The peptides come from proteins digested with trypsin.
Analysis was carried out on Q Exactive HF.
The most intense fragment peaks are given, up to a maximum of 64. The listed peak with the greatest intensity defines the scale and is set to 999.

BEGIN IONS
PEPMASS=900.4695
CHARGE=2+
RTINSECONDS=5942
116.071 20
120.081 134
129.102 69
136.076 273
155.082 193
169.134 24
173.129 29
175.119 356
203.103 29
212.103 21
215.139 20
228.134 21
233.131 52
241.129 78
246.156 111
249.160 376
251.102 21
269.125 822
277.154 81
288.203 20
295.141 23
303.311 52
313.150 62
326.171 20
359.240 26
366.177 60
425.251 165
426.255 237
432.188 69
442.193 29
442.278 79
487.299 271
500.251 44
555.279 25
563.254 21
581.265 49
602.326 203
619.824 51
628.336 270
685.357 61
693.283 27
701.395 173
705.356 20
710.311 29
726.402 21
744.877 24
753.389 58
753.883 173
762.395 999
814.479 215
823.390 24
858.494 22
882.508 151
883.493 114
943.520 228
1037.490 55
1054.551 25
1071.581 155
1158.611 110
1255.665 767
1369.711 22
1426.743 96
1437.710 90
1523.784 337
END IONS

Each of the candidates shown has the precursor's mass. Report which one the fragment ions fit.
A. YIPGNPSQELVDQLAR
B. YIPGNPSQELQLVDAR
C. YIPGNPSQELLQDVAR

Answer: A (YIPGNPSQELVDQLAR). Ion types: b and y; matched: 17 for A, 15 for B and 15 for C.

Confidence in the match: firm, 99%
Peak annotations: immonium Y at 136.08, int PG at 155.08, y_1 at 175.12, int NP at 212.10, y_2 at 246.16, a_2 at 249.16, int PGN at 269.13, b_2 at 277.15, int PSQ-H2O at 295.14, int PSQ at 313.15, y_3 at 359.24, int PGNP at 366.18, int PSQE at 442.19, y_4 at 487.30, int PSQEL at 555.28, int PGNPSQ at 581.27, y_5 at 602.33, y_11-NH3++ at 619.82, y_11++ at 628.34, y_12++ at 685.36, y_6 at 701.40, y_13-NH3++ at 705.36, y_14-H2O++ at 753.39, y_14-NH3++ at 753.88, y_14++ at 762.40, y_7 at 814.48, y_8 at 943.52, y_9-NH3 at 1054.55, y_9 at 1071.58, y_10 at 1158.61, y_11 at 1255.67, y_12 at 1369.71, y_14 at 1523.78